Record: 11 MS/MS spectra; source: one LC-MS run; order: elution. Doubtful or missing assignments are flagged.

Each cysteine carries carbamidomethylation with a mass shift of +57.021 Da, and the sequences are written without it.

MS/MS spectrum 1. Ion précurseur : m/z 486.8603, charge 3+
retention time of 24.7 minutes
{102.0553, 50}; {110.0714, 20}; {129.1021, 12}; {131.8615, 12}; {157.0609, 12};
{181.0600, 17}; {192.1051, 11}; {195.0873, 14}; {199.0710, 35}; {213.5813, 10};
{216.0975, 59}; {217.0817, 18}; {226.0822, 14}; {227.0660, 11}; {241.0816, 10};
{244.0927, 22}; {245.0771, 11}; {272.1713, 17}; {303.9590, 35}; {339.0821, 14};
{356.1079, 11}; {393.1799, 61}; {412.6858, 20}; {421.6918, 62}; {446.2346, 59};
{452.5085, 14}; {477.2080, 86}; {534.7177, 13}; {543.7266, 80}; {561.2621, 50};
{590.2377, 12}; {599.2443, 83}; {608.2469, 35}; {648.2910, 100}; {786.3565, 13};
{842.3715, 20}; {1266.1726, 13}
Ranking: none found
Measured neutral mass: 1457.559 Da

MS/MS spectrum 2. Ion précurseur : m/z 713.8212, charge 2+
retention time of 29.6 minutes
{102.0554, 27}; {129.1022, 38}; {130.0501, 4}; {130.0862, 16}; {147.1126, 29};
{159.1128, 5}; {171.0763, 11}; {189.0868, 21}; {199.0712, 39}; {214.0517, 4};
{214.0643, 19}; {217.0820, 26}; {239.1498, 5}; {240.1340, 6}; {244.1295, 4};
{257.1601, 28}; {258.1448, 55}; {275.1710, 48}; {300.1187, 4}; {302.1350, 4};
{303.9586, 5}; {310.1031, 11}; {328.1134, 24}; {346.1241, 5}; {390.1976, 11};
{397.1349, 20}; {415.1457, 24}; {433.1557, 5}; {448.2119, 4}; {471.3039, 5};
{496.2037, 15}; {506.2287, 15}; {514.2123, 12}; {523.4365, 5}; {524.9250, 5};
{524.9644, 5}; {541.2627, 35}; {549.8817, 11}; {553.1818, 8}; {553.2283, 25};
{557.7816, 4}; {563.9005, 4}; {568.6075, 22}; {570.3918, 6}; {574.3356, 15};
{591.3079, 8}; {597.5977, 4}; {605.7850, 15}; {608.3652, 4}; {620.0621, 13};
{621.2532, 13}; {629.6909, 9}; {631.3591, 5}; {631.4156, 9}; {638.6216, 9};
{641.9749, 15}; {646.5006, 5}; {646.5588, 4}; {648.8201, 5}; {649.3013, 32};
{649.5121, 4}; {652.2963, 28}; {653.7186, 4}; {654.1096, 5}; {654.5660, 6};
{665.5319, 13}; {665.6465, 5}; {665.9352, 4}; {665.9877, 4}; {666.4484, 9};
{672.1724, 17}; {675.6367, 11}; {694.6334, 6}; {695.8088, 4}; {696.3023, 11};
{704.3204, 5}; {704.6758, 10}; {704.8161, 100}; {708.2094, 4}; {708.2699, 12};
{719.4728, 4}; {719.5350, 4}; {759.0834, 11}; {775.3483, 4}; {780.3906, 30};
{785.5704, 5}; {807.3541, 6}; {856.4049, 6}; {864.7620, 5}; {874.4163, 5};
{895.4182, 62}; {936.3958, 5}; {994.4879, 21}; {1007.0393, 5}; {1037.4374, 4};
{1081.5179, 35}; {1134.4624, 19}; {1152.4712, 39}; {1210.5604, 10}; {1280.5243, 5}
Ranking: none found
Measured neutral mass: 1425.628 Da

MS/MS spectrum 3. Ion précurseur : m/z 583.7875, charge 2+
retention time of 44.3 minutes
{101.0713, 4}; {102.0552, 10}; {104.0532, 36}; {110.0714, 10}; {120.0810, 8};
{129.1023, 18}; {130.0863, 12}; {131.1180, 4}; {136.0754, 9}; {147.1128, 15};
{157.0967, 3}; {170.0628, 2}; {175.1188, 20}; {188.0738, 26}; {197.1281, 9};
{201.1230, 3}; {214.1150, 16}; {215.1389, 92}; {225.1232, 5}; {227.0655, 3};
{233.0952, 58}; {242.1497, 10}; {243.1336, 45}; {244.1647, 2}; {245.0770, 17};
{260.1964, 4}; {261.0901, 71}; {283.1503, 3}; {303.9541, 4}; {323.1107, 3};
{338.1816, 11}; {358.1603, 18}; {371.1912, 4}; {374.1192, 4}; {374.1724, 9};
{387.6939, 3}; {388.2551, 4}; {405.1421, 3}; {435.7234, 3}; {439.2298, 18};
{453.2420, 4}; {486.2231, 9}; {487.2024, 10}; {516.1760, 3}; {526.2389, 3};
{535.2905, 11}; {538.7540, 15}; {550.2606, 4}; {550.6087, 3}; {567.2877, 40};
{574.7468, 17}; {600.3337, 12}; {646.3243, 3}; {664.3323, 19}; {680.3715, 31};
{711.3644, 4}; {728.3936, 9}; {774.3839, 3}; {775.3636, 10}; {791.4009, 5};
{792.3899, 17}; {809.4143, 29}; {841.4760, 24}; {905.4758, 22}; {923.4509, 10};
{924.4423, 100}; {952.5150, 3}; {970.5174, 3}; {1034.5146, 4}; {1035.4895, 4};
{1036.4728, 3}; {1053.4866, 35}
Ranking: no peptide assigned
Measured neutral mass: 1165.560 Da

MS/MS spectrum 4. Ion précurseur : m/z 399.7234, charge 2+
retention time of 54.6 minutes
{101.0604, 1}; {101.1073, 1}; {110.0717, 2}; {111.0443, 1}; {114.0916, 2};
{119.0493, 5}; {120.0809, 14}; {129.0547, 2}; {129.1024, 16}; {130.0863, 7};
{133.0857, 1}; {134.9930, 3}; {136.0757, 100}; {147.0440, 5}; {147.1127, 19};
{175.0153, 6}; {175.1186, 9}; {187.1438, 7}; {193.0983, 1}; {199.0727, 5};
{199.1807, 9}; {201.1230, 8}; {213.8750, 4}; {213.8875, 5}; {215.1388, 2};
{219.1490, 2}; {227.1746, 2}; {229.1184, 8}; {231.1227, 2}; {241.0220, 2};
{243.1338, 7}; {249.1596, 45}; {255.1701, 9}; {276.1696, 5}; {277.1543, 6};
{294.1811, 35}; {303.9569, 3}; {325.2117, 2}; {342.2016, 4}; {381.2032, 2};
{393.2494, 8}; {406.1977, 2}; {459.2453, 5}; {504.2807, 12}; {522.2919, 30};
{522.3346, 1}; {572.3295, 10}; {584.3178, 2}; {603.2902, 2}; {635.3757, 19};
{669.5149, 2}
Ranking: unassigned
Measured neutral mass: 797.432 Da

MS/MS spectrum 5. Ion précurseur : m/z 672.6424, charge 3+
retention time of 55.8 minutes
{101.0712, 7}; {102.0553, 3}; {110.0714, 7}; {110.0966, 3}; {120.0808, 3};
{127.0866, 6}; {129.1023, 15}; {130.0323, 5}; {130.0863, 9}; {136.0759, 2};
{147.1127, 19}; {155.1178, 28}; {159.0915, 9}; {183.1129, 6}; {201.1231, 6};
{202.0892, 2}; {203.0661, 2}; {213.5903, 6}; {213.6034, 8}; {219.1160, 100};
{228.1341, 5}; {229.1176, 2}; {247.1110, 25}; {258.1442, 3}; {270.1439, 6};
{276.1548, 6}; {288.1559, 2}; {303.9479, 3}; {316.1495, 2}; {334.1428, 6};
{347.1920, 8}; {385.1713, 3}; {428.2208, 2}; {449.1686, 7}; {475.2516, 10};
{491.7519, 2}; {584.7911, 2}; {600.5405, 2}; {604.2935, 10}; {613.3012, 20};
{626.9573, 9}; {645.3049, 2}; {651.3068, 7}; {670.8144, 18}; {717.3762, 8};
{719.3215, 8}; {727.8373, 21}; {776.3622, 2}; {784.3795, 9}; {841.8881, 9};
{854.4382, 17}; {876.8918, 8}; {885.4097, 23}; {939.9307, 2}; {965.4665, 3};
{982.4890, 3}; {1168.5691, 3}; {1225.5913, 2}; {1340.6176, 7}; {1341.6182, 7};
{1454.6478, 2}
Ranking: unassigned
Measured neutral mass: 2014.905 Da

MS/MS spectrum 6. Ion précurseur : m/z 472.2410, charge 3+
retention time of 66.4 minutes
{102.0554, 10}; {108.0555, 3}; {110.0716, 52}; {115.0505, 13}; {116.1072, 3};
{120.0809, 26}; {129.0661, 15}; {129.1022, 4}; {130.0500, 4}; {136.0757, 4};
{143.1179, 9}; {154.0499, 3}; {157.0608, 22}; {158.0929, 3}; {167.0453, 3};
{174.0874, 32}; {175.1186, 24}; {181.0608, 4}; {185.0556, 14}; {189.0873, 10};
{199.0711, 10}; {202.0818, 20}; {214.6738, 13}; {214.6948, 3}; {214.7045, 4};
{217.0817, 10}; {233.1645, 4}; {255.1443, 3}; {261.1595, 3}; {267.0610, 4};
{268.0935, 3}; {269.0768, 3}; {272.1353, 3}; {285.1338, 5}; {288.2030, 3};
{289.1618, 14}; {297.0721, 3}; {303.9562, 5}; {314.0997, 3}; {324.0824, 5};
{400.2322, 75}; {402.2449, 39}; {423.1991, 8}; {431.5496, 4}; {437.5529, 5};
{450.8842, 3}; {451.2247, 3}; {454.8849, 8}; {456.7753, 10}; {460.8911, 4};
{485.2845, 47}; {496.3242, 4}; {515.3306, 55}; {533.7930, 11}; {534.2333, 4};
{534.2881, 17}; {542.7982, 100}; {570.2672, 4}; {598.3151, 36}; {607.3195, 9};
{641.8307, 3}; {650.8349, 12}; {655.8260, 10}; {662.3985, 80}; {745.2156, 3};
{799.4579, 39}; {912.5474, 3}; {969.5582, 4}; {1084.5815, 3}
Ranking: not identified
Measured neutral mass: 1413.701 Da

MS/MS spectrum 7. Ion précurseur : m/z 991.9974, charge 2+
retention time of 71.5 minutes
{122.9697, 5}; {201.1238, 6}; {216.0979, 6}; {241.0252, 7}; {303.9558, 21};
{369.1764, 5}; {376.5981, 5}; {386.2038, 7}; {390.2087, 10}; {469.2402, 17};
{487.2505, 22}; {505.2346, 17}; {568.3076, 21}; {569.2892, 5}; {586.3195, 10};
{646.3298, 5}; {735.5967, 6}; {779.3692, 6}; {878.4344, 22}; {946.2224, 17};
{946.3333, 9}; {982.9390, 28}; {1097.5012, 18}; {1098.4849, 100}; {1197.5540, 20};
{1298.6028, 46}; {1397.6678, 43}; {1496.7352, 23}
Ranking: not identified
Measured neutral mass: 1981.980 Da
Seems to contain ions of: TVTNAVVTVPAYFNDSQR/2 at m/z 991.50, with b2 201.1238, y3 390.2087, b5 487.2505, y4 505.2346, b6 586.3195, y9 1097.5012

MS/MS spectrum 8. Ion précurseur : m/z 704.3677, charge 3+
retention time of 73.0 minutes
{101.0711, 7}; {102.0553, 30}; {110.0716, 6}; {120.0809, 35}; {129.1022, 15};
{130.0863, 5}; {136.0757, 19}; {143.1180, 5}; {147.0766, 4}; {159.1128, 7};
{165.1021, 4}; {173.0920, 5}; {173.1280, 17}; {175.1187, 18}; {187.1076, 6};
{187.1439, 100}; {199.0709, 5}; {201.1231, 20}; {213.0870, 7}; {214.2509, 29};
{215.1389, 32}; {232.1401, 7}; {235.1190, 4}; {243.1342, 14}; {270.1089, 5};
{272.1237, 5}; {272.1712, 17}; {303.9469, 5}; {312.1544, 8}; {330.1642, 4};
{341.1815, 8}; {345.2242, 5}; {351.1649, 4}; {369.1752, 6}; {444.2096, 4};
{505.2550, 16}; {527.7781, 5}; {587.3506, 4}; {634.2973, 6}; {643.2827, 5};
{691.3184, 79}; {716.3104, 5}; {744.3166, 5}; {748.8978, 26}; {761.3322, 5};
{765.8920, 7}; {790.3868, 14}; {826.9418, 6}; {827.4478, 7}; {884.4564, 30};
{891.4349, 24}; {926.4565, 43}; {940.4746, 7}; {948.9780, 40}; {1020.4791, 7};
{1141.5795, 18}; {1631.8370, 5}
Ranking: unknown
Measured neutral mass: 2110.081 Da
Seems to contain ions of: SSETENIESLETVGECLGR/3 at m/z 703.99, with y1 175.1187, y2 232.1401, y3 345.2242, y4 505.2550, y5 634.2973, y6 691.3184, b7 761.3322, y7 790.3868, y8 891.4349, y9 1020.4791

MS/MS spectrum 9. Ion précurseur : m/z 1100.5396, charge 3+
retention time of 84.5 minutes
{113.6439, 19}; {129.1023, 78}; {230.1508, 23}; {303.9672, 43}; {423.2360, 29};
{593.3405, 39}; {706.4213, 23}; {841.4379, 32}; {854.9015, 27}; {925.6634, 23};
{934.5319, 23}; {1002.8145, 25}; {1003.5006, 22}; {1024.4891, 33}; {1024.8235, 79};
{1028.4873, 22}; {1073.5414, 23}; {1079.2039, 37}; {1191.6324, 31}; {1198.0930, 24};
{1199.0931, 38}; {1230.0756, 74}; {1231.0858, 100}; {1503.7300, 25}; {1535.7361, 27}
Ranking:
- KTPSQEGLPLEHM[Oxidation]AGDQCIQEDLLGLTFR (confidence 90%)
Calculated mass: 3298.5962 Da; Precursor mass error: +0.2 ppm; Share of listed intensity explained: 37%; Bond coverage: 8 of 28; Measured neutral mass: 3298.597 Da
Marked peaks:
423.2360: y3
593.3405: y5
706.4213: y6
934.5319: y8
1191.6324: y10
1230.0756: y21++
230.1508: b2
841.4379: b8
1535.7361: b14
1079.2039: precursor-CH4SO+++

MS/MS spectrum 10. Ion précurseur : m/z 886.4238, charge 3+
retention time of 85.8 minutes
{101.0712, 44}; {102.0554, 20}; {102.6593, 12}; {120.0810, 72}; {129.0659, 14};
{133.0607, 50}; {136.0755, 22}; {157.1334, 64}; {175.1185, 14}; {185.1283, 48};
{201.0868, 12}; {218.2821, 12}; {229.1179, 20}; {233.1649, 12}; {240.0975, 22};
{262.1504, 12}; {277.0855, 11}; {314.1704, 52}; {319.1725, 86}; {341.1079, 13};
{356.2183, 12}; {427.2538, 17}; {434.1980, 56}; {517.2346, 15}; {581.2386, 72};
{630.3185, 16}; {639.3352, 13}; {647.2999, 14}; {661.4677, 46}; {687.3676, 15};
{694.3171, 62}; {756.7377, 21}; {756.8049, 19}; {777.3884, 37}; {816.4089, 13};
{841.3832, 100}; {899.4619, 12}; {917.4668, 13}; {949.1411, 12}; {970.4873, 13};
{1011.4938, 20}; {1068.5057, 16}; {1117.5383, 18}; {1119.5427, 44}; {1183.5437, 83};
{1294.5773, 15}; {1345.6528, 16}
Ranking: unassigned
Measured neutral mass: 2656.250 Da

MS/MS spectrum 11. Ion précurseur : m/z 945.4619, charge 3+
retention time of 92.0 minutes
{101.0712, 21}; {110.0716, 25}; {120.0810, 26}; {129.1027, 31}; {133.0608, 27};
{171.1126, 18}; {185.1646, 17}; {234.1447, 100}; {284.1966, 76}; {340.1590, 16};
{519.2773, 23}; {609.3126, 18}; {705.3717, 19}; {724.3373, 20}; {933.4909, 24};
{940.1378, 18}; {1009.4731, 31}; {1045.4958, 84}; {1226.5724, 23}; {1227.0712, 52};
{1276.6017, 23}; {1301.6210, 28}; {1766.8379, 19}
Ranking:
- GLIVTFDADRDEDAVFHDISVAVDSK (confidence 90%)
Calculated mass: 2833.3770 Da; Precursor mass error: -4.6 ppm; Share of listed intensity explained: 66%; Bond coverage: 10 of 25; Measured neutral mass: 2833.364 Da
Marked peaks:
234.1447: y2
519.2773: y5
705.3717: y7
933.4909: y9
609.3126: y11++
1009.4731: y18++
1226.5724: y22++
171.1126: b2
284.1966: b3
724.3373: b13++
129.1027: y1-H2O
110.0716: imm. H
120.0810: imm. F
1227.0712: y22++ 13C

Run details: Organism of origin: Mus musculus. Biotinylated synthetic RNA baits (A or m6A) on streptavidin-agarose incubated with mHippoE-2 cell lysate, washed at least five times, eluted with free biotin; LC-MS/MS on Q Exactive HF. The sample: strain: mHippoE-2; material: hippocampal cell line lysate; extract: RNA pulldown, streptavidin-agarose, biotin elution. Digestion was done with trypsin. MS/MS acquired on Q Exactive HF.